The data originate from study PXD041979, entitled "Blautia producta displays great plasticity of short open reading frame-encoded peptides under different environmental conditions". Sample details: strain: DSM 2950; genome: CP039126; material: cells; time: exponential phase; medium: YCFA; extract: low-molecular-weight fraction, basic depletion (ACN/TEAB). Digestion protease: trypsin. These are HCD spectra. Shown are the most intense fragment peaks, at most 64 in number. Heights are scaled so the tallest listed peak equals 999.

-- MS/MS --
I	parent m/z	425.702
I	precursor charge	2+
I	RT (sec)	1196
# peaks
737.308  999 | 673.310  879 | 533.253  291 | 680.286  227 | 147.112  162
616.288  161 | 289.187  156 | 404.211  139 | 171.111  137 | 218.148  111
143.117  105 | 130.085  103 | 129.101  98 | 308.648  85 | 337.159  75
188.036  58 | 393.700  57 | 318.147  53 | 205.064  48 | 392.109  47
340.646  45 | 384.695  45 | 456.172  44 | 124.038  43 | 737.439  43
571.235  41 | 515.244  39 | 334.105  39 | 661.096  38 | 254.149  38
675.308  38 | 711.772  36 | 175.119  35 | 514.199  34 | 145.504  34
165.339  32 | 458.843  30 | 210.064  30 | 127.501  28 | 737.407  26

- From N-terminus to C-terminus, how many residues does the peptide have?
  8 residues long.

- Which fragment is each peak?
  129.101,y1-H2O+
130.085,y1-NH3+
143.117,a2+
147.112,y1+
171.111,b2+
205.064,GM(+15.99) internal
218.148,y2+
254.149,b3-CH4SO+
289.187,y3+
308.648,y6-CH4SO++
318.147,b3+
334.105,GM(+15.99)E internal
340.646,y6++
392.109,M(+15.99)ED internal
393.700,precursor-CH4SO++
404.211,y4+
515.244,y5-H2O+
533.253,y5+
616.288,y6-CH4SO+
673.310,y7-CH4SO+
680.286,y6+
737.308,y7+

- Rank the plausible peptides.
  LGM(+15.99)EDAAK (confidence 0.99)

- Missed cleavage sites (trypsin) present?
  Count: 0.